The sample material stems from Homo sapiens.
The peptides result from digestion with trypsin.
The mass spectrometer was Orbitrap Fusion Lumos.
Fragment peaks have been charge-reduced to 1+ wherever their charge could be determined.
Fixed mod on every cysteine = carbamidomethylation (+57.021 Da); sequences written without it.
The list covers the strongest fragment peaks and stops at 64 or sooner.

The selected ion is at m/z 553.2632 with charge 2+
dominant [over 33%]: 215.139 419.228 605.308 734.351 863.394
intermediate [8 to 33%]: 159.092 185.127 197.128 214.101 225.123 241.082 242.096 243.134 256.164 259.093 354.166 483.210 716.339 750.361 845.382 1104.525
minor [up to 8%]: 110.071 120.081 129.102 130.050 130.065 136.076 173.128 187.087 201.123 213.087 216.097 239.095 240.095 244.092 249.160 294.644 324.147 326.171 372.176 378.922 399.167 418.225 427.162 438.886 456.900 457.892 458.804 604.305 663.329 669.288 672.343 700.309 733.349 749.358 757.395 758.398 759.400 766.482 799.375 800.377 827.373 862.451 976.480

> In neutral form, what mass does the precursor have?
Mass (neutral) 1104.512 Da, computed as (m/z − 1.00728) × 2.

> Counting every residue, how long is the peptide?
Residues: 8.

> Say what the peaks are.
y1 at 185.127 | y2 at 256.164 | y3 at 419.228 | y4 at 605.308 | y5 at 734.351 | y6 at 863.394 | y7 at 976.480 | b2 at 243.134 | b3 at 372.176 | y4-NH3^2 at 294.644 | y5-H2O at 716.339 | y6-H2O at 845.382 | b2-H2O at 225.123 | b3-H2O at 354.166 | b4-H2O at 483.210 | b5-H2O at 669.288 | a2 at 215.139 | EE-H2O internal at 241.082 | EE internal at 259.093 | imm Y at 136.076 | imm W at 159.092

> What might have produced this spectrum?
1. ELEEWYAR[Label:13C(6)15N(4)], probability 99%

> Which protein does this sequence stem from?
Clathrin light chain A (CLTA, P09496), residues 142 to 149.